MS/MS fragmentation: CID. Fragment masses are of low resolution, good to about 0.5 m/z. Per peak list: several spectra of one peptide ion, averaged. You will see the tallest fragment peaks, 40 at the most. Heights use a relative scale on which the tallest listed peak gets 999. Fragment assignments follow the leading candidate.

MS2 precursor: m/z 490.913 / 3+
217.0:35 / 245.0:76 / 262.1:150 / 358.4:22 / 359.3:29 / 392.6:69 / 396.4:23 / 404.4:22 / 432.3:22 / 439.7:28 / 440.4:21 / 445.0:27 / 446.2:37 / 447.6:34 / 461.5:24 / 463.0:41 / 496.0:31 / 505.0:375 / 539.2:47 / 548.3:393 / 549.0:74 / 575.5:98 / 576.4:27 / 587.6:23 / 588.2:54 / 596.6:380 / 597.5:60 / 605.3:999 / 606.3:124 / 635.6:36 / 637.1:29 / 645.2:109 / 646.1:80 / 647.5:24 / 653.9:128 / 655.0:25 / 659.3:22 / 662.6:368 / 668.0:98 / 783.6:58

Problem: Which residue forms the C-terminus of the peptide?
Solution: Arginine, symbol R.

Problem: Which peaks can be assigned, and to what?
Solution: 575.5 y4; 783.6 y6 +HA; 505.0 y8²⁺ +PQ; 548.3 y9²⁺ +S; 605.3 y10²⁺ +N; 662.6 y11²⁺ +N; 262.1 b2 +FN; 446.2 b4-NH3; 576.4 y4 isotope

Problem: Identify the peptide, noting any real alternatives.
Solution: FNNSPQHATWLR, probability 99%

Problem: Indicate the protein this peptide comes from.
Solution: Large ribosomal subunit protein eL15A (rpl15, O74895), residues 180 to 191.

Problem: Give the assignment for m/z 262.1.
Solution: The peak at m/z 262.1 is the ion b2, which here means the first 2 residues (FN), charge 1+.

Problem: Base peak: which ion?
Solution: At m/z 605.3: y10²⁺, corresponding to the last 10 residues (NSPQHATWLR), charge 2+.